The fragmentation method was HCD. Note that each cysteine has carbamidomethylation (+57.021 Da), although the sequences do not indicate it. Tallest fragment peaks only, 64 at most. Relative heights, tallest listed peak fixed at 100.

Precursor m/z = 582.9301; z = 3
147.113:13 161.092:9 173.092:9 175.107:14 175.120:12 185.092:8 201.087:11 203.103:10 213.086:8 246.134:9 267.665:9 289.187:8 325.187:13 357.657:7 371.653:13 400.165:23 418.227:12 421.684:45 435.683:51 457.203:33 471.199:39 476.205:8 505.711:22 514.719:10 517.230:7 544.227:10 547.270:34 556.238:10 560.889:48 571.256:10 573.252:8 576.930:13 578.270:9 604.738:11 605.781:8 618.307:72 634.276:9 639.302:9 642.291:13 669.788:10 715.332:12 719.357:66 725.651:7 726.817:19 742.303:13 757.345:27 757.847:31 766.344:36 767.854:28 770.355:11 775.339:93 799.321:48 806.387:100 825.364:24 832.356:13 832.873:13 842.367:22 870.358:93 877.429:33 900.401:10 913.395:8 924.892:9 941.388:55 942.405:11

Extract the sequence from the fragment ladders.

Precursor m/z = 582.9301, charge = 3+, neutral mass = 1745.768 Da.

Starting from water plus a proton (19.018), the y series reads from the C-terminus:
y1 147.113: +128.095 = K
y3 289.187: +142.074 = maybe A + A
y4 418.227: +129.040 = E
y5 547.270: +129.043 = E
y6 618.307: +71.037 = A
y7 719.357: +101.050 = T
y8 806.387: +87.030 = S
y9 877.429: +71.042 = A
From the end of the y ladder to the whole peptide (MH+): 869.35 = a stretch that the mass alone does not identify

b ions in order from the N-terminus, measured from a proton (1.007):
b2 213.086: +212.079 = a gap that fits D + P (order open)
b ion 742.303: +529.217 = a stretch that the mass alone does not identify
b ion 799.321: +57.018 = G
b ion 870.358: +71.037 = A
b ion 941.388: +71.030 = A

Together the steps give [212.079 Da][529.217 Da]GAASTAEE[142.074 Da]K, with each open stretch written as its mass.

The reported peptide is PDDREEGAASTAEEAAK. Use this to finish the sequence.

212.079 Da is PD, whose residues add up to 212.080.
529.217 Da is DREE, whose residues add up to 529.213.
142.074 Da is AA, whose residues add up to 142.074.
Its calculated mass is 1745.770 Da, and the precursor gives 1745.768.

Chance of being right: 99%
Explained peaks:
| m/z | ion |
|---|---|
| 806.387 | y8 |
| 870.358 | b8 |
| 618.307 | y6 |
| 719.357 | y7 |
| 941.388 | b9 |
| 435.683 | b8++ |
| 799.321 | b7 |
| 471.199 | b9++ |
| 547.270 | y5 |
| 877.429 | y9 |
| 767.854 | y15++ |
| 825.364 | y16++ |
| 400.165 | b7++ |
| 505.711 | b10-H2O++ |
| 842.367 | a8 |
| 371.653 | b6++ |
| 742.303 | b6 |
| 576.930 | precursor-H2O+++ |
| 147.113 | y1 |
| 418.227 | y4 |
| 201.087 | internal AE |
| 514.719 | b10++ |
| 556.238 | b11-H2O++ |
| 173.092 | internal TA |
| 289.187 | y3 |
| 213.086 | b2 |
| 185.092 | a2 |
| 913.395 | a9 |